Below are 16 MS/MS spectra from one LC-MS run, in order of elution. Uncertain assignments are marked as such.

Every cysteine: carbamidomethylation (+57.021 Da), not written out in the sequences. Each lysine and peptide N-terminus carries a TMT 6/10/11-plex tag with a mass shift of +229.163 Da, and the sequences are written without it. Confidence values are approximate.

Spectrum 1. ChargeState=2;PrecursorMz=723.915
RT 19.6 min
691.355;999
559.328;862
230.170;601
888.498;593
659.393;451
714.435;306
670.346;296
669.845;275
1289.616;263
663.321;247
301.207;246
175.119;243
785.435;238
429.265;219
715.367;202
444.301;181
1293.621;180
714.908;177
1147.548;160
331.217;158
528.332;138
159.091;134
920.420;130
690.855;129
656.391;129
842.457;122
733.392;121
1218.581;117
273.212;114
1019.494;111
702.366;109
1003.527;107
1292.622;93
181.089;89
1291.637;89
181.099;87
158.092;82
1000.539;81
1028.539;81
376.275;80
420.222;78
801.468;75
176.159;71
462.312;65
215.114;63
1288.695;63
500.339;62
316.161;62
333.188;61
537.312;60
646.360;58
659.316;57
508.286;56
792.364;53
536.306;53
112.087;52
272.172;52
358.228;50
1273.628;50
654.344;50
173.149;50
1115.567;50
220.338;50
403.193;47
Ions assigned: 376.275 (y1 +K), 714.435 (y5), 801.468 (y6 +S), 888.498 (y7 +S), 1003.527 (y8 +N[+0.9840]), 331.217 (b1 +T), 444.301 (b2 +L), 559.328 (b3 +N[+0.9840]), 646.360 (b4 +S), 733.392 (b5 +S), 714.908 (parent-H2O++), 230.170 (cleaved tag)
Likeliest peptide: TLN[+0.9840]SSPPSGK
ID confidence: near certain, 99%
PTMs: deamidation on N3 | Theoretical neutral mass: 1445.8132 Da | Organism: Oceanidesulfovibrio marinus

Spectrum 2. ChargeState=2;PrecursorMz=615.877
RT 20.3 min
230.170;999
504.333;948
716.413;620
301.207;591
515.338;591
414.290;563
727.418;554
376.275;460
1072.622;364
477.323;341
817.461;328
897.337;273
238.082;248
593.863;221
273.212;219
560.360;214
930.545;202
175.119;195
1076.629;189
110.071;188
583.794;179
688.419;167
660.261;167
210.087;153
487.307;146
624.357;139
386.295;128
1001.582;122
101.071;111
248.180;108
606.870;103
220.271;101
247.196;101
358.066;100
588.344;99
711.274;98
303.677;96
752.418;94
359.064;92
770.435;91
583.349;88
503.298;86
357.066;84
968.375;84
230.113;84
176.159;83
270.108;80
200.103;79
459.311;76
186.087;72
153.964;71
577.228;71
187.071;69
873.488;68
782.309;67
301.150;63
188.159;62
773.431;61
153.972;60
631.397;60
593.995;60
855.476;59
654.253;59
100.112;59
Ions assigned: 376.275 (y1 +K), 504.333 (y2 +Q), 716.413 (y4 +PD), 817.461 (y5 +T), 930.545 (y6 +I), 301.207 (b1 +A), 414.290 (b2 +I), 515.338 (b3 +T), 727.418 (b5 +PD), 855.476 (b6 +Q), 487.307 (y2-NH3), 273.212 (a1), 386.295 (a2), 606.870 (parent-H2O++), 101.071 (imm Q), 230.170 (cleaved tag)
Likeliest peptide: AITPDQK
ID confidence: very likely, 95%
PTMs: only the fixed ones | Theoretical neutral mass: 1229.7385 Da

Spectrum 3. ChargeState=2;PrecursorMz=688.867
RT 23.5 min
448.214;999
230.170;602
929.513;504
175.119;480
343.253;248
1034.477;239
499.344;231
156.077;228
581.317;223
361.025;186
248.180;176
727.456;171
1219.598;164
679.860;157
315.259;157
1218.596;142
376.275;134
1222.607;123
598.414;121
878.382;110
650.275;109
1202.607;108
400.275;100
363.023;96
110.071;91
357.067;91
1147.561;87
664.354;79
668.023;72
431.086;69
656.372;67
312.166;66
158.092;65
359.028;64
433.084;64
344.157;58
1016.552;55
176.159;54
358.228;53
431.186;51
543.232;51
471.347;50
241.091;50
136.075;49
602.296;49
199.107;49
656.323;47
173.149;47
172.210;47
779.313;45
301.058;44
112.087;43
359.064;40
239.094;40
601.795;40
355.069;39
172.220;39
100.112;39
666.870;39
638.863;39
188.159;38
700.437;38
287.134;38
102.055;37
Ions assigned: 175.119 (y1 +R), 448.214 (y4 +SGE), 650.275 (y6 +SD), 779.313 (y7 +E), 878.382 (y8 +V), 1034.477 (y10 +GV), 343.253 (b1 +L), 400.275 (b2 +G), 499.344 (b3 +V), 598.414 (b4 +V), 727.456 (b5 +E), 929.513 (b7 +SD), 1016.552 (b8 +S), 1202.607 (b10 +GE), 158.092 (y1-NH3), 287.134 (y2-NH3), 344.157 (y3-NH3), 431.186 (y4-NH3), 315.259 (a1), 471.347 (a3), 679.860 (parent-H2O++), 102.055 (imm E), 112.087 (imm R-NH3), 230.170 (cleaved tag)
Likeliest peptide: LGVVESDSGER
ID confidence: near certain, 99%
PTMs: only the fixed ones | Theoretical neutral mass: 1375.7146 Da | Organism: Oceanidesulfovibrio marinus

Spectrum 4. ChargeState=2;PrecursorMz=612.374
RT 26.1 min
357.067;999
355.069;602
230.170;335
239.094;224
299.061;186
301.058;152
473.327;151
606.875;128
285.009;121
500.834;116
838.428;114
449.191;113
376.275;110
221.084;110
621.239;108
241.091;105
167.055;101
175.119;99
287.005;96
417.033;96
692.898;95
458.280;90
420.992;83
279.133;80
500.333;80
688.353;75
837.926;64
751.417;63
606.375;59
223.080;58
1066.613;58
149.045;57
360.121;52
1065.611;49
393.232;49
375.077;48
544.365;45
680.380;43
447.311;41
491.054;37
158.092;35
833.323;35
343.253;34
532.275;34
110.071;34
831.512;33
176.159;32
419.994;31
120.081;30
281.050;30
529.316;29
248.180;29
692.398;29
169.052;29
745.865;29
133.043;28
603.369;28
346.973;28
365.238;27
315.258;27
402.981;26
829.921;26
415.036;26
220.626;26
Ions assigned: no ion series assigned
Likeliest peptide: unknown

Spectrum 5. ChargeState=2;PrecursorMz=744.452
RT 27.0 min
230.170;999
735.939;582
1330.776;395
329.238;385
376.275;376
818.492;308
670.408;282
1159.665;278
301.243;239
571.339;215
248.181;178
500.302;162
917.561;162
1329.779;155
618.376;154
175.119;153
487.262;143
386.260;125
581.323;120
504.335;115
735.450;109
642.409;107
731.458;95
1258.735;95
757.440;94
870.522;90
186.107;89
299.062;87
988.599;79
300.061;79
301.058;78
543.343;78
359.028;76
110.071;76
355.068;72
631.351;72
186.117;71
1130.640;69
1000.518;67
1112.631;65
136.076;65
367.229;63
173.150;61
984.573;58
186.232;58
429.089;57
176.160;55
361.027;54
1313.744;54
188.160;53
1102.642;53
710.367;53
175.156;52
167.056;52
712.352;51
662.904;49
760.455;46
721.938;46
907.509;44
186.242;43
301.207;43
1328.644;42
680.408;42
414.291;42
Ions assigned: 376.275 (y1 +K), 504.335 (y2 +Q), 618.376 (y3 +N), 731.458 (y4 +L), 818.492 (y5 +S), 917.561 (y6 +V), 988.599 (y7 +A), 1102.642 (y8 +N), 1159.665 (y9 +G), 329.238 (b1 +V), 386.260 (b2 +G), 500.302 (b3 +N), 571.339 (b4 +A), 670.408 (b5 +V), 757.440 (b6 +S), 870.522 (b7 +L), 984.573 (b8 +N), 1112.631 (b9 +Q), 301.243 (a1), 543.343 (a4), 642.409 (a5), 735.450 (parent-H2O++), 735.939 (parent-NH3++), 230.170 (cleaved tag)
Likeliest peptide: VGNAVSLNQK
ID confidence: near certain, 99%
PTMs: only the fixed ones | Theoretical neutral mass: 1486.8873 Da | Organism: Oceanidesulfovibrio marinus

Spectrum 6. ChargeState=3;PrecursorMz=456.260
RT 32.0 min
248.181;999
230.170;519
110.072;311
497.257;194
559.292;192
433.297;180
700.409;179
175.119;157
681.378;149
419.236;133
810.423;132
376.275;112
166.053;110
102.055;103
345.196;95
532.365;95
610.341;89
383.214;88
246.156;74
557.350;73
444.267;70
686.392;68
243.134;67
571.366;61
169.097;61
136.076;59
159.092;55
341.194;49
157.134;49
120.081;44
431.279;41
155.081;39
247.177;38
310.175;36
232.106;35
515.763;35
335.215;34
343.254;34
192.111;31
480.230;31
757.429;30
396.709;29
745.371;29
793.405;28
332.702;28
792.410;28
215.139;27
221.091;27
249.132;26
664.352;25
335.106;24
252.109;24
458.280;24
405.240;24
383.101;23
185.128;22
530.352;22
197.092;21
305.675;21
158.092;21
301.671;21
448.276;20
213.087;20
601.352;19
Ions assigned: 376.275 (y1 +K), 681.378 (y3 +SW[+31.9898]), 341.194 (y3++), 810.423 (y4 +E), 345.196 (b1 +D), 444.267 (b2 +V), 557.350 (b3 +L), 686.392 (b4 +E), 664.352 (y3-NH3), 792.410 (y4-H2O), 793.405 (y4-NH3), 396.709 (y4-H2O++), 102.055 (imm E), 159.092 (imm W), 230.170 (cleaved tag)
Likeliest peptide: DVLESW[+31.9898]K
ID confidence: very likely, 90%
PTMs: dioxidation on W6 | Theoretical neutral mass: 1365.7546 Da

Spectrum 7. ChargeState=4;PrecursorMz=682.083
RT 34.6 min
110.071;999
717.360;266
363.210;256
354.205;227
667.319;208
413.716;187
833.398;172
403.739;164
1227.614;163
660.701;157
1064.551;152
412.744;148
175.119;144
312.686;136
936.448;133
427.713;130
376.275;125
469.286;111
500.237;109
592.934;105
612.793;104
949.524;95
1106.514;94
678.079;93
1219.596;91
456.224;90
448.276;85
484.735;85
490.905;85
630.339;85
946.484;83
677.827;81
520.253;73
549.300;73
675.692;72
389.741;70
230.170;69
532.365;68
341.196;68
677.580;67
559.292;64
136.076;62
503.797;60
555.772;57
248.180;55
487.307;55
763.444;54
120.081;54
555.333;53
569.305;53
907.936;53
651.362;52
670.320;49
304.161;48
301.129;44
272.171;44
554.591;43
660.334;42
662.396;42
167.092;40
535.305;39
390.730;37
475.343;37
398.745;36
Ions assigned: 175.119 (y1 +R), 662.396 (y5), 763.444 (y6 +T), 949.524 (y7 +W), 1064.551 (y8 +D), 1227.614 (y9 +Y), 907.936 (y16++), 936.448 (y17++ +G), 670.320 (y18+++ +H), 559.292 (b3 +AEE), 660.334 (b4 +T), 717.360 (b5 +G), 427.713 (b6++ +H), 456.224 (b7++ +G), 484.735 (b8++ +G), 520.253 (b9++ +A), 555.772 (b10++ +A), 612.793 (b12++ +GG), 500.237 (b14+++ +HH), 554.591 (b15+++ +Y), 592.934 (b16+++ +D), 677.580 (parent-H2O++++), 677.827 (parent-NH3++++), 301.129 (HY internal), 110.071 (imm H), 120.081 (imm F), 136.076 (imm Y), 230.170 (cleaved tag), 678.079 (parent-NH3++++ 13C)
Likeliest peptide: AEETGHGGAAGGHHYDWTNFILR
ID confidence: near certain, 99%
PTMs: only the fixed ones | Theoretical neutral mass: 2724.2996 Da | Organism: Oceanidesulfovibrio marinus

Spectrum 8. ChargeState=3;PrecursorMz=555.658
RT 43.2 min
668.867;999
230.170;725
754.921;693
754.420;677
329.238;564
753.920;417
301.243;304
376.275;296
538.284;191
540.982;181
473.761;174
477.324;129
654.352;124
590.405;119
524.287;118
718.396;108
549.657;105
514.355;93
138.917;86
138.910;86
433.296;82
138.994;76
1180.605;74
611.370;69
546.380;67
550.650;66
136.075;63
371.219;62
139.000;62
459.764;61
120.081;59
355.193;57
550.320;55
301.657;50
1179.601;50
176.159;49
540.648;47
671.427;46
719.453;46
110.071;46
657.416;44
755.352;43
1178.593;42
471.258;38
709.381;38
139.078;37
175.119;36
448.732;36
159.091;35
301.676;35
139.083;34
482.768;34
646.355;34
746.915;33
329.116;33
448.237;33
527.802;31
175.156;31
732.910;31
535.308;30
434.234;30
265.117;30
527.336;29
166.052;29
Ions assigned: 376.275 (y1 +K), 477.324 (y2 +T), 590.405 (y3 +I), 719.453 (y4 +E), 471.258 (y6++ +AE[+21.9819]), 527.802 (y7++ +L), 668.867 (y10++ +PAN), 329.238 (b1 +V), 611.370 (b4 +PAN), 301.243 (a1), 549.657 (parent-H2O+++), 230.170 (cleaved tag)
Likeliest peptide: VPANLAEEITK and a sodium ion in place of a proton (+21.982 Da), position not fixed by the fragments
ID confidence: very likely, 90%
Organism: Oceanidesulfovibrio marinus

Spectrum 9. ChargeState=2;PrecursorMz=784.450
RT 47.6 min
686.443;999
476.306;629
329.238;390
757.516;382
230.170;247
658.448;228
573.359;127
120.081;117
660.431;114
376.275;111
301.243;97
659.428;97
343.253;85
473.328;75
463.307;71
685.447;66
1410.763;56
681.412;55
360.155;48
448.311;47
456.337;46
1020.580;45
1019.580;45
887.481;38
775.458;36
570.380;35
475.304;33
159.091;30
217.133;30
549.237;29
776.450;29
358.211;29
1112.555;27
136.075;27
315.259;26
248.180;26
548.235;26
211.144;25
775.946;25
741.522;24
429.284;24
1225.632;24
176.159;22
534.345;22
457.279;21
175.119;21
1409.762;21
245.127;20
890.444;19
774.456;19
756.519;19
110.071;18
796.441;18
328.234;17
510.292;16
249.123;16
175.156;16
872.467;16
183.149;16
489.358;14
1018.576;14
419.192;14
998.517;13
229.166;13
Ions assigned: 376.275 (y1 +K), 463.307 (y2 +S), 534.345 (y3 +A), 681.412 (y4 +F), 796.441 (y5 +D), 998.517 (y6 +W[+15.9949]), 1112.555 (y7 +N), 1225.632 (y8 +I), 343.253 (b1 +L), 456.337 (b2 +I), 570.380 (b3 +N), 887.481 (b5 +W[+15.9949]D), 315.259 (a1), 120.081 (imm F), 159.091 (imm W), 230.170 (cleaved tag)
Likeliest peptide: LINW[+15.9949]DFASK
ID confidence: likely, 75%
Competing matches: none of these (long shot, 25%)

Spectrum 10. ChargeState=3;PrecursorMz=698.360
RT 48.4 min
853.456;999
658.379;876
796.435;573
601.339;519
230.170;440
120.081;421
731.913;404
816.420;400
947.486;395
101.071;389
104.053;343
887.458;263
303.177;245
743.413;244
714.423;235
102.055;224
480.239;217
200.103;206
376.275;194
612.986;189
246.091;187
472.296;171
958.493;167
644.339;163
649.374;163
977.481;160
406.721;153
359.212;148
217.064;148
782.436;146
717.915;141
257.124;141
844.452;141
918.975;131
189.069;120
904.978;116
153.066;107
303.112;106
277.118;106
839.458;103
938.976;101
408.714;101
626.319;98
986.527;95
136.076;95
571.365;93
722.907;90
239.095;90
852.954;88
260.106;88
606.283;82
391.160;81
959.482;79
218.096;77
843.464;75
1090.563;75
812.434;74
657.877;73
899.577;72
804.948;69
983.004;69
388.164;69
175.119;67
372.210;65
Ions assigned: 175.119 (y1 +R), 472.296 (b2 +LE), 601.339 (b3 +E), 714.423 (b4 +L), 843.464 (b5 +E), 101.071 (imm Q), 102.055 (imm E), 230.170 (cleaved tag)
Likeliest peptide: LEELEAAATQCSVSQAR as its M+1 isotope
ID confidence: long shot, 30%
Competing matches: none of these (likely, 70%)

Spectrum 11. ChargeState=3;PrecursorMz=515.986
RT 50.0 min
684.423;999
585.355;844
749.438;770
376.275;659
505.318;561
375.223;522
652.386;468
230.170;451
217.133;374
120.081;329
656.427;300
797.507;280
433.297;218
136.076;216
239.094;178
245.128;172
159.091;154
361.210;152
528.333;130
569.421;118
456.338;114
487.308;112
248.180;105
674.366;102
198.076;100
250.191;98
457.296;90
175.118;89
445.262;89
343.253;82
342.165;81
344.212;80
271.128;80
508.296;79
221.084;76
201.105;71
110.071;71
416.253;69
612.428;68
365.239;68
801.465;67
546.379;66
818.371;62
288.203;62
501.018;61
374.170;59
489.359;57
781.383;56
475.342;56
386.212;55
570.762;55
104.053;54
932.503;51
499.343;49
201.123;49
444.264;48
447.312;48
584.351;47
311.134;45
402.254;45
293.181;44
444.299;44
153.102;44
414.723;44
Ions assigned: 376.275 (y1 +K), 505.318 (y2 +E), 652.386 (y3 +F), 749.438 (y4 +P), 375.223 (y4++), 344.212 (b1 +N), 457.296 (b2 +L), 528.333 (b3 +A), 585.355 (b4 +G), 684.423 (b5 +V), 797.507 (b6 +L), 487.308 (y2-H2O), 656.427 (a5), 217.133 (PF-CO internal), 245.128 (PF internal), 374.170 (PFE internal), 120.081 (imm F), 230.170 (cleaved tag)
Likeliest peptide: NLAGVLPFEK
ID confidence: near certain, 99%
PTMs: only the fixed ones | Theoretical neutral mass: 1544.9332 Da | Organism: Oceanidesulfovibrio marinus

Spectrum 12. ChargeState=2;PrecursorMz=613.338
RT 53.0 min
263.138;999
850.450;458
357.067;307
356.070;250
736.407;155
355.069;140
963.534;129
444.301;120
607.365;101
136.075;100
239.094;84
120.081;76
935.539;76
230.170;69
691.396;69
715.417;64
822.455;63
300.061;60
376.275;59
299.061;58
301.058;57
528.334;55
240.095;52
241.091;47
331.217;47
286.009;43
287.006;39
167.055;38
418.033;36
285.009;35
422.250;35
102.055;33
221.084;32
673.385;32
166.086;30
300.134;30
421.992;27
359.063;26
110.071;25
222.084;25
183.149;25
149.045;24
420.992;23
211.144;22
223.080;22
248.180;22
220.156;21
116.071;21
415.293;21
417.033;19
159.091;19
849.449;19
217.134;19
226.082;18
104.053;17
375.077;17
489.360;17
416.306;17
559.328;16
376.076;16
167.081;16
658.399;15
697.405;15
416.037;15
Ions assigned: 166.086 (y1 +F), 263.138 (y2 +P), 331.217 (b1 +T), 444.301 (b2 +I), 607.365 (b3 +Y), 736.407 (b4 +E), 850.450 (b5 +N), 963.534 (b6 +L), 416.306 (a2), 822.455 (a5), 935.539 (a6), 183.149 (LP-CO internal), 211.144 (LP internal), 102.055 (imm E), 120.081 (imm F), 136.075 (imm Y), 230.170 (cleaved tag)
Likeliest peptide: TIYENLPF
ID confidence: near certain, 99%
PTMs: only the fixed ones | Theoretical neutral mass: 1224.6593 Da | Organism: Oceanidesulfovibrio marinus

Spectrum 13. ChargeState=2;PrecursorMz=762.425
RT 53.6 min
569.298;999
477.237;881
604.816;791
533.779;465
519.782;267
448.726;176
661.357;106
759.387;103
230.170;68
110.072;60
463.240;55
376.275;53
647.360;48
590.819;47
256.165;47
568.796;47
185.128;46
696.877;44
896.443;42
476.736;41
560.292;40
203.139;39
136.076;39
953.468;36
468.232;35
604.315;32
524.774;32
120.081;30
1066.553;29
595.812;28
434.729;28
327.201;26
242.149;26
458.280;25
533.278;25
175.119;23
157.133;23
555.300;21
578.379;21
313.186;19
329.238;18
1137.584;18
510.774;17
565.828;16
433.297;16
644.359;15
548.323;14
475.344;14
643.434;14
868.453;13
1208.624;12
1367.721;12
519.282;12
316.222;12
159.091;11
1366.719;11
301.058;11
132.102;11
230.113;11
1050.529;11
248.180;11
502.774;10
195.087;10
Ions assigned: 132.102 (y1 +L), 203.139 (y2 +A), 316.222 (y3 +L), 329.238 (b1 +V), 458.280 (b2 +E), 644.359 (b3 +W), 759.387 (b4 +D), 896.443 (b5 +H), 953.468 (b6 +G), 477.237 (b6++), 1066.553 (b7 +I), 533.779 (b7++), 1137.584 (b8 +A), 569.298 (b8++), 1208.624 (b9 +A), 604.816 (b9++), 661.357 (b10++ +L), 696.877 (b11++ +A), 185.128 (y2-H2O), 468.232 (b6-H2O++), 524.774 (b7-H2O++), 560.292 (b8-H2O++), 595.812 (b9-H2O++), 868.453 (a5), 195.087 (HG internal), 242.149 (GIA internal), 256.165 (IAA internal), 313.186 (GIAA internal), 327.201 (AALA internal), 110.072 (imm H), 159.091 (imm W), 230.170 (cleaved tag)
Likeliest peptide: VEWDHGIAALAL
ID confidence: near certain, 99%
PTMs: only the fixed ones | Theoretical neutral mass: 1522.8347 Da | Organism: Oceanidesulfovibrio marinus

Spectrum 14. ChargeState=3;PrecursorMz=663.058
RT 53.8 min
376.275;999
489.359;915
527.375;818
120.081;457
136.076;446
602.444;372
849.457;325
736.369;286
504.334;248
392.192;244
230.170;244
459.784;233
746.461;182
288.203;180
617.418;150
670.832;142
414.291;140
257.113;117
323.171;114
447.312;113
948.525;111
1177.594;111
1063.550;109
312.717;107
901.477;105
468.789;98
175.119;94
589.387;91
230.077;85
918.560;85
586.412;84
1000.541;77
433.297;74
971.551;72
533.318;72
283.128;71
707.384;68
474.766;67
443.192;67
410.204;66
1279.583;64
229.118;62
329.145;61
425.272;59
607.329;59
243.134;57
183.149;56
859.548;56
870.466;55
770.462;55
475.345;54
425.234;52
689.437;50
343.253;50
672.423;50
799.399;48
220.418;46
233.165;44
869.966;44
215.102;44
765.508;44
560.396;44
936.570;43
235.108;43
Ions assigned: no ion series assigned
Likeliest peptide: unknown

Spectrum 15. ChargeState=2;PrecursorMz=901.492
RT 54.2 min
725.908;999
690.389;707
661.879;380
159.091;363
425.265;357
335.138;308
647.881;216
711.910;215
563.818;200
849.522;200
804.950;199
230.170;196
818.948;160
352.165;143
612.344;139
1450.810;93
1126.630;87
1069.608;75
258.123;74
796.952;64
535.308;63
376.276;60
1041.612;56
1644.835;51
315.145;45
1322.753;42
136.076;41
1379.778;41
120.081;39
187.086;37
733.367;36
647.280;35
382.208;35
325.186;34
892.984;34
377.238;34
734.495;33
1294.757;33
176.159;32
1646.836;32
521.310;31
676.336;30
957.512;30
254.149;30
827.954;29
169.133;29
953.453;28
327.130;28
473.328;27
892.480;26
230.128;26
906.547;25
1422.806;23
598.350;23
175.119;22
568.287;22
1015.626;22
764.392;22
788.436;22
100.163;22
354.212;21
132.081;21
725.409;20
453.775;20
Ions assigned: 352.165 (y2 +WF), 733.367 (y7), 953.453 (y9 +GY), 377.238 (b1 +F), 734.495 (b2 +K), 849.522 (b3 +D), 906.547 (b4 +G), 1069.608 (b5 +Y), 1126.630 (b6 +G), 563.818 (b6++), 612.344 (b7++ +P), 1322.753 (b8 +V), 661.879 (b8++), 1379.778 (b9 +G), 690.389 (b9++), 1450.810 (b10 +A), 725.908 (b10++), 818.948 (b11++ +W), 1041.612 (a5), 1294.757 (a8), 1422.806 (a10), 892.480 (parent-H2O++), 230.128 (AW-CO internal), 254.149 (GPV internal), 258.123 (AW internal), 315.145 (GAW internal), 325.186 (PVGA internal), 120.081 (imm F), 136.076 (imm Y), 159.091 (imm W), 230.170 (cleaved tag), 892.984 (parent-H2O++ 13C)
Likeliest peptide: FKDGYGPVGAWF
ID confidence: near certain, 99%
PTMs: only the fixed ones | Theoretical neutral mass: 1800.9605 Da | Organism: Oceanidesulfovibrio marinus

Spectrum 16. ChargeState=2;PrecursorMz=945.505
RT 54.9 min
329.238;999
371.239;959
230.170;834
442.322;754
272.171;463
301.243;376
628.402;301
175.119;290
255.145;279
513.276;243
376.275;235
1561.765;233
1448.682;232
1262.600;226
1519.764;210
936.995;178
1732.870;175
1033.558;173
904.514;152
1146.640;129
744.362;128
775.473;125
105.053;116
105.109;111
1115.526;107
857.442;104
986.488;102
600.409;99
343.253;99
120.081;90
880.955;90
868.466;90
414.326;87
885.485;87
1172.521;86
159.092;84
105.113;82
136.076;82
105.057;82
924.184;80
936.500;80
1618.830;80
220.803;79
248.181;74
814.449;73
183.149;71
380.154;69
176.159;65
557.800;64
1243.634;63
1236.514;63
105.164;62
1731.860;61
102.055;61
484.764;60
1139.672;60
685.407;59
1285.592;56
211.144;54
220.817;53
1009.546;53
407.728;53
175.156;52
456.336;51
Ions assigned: 175.119 (y1 +R), 272.171 (y2 +P), 371.239 (y3 +V), 744.362 (y7), 857.442 (y8 +L), 986.488 (y9 +E), 1115.526 (y10 +E), 1262.600 (y11 +F), 1448.682 (y12 +W), 1561.765 (y13 +L), 329.238 (b1 +V), 442.322 (b2 +L), 628.402 (b3 +W), 775.473 (b4 +F), 904.514 (b5 +E), 1033.558 (b6 +E), 1146.640 (b7 +L), 1519.764 (b11), 1618.830 (b12 +V), 255.145 (y2-NH3), 301.243 (a1), 414.326 (a2), 600.409 (a3), 936.500 (parent-H2O++), 936.995 (parent-NH3++), 102.055 (imm E), 120.081 (imm F), 159.092 (imm W), 230.170 (cleaved tag)
Likeliest peptide: VLWFEELGNSDVPR
ID confidence: near certain, 99%
PTMs: only the fixed ones | Theoretical neutral mass: 1888.9886 Da

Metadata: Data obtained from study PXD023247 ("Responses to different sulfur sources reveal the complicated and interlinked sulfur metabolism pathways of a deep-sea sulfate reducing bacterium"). The sample was obtained from Oceanidesulfovibrio marinus. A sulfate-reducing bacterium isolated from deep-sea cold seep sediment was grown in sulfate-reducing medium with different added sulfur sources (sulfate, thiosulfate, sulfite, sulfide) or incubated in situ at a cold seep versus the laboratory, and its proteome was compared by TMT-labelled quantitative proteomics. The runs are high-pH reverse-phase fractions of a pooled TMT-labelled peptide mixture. Sample details: run type: fraction series; strain: CS1; material: cells. Protease used: trypsin. The instrument was Q Exactive Plus, and the fragmentation method was HCD.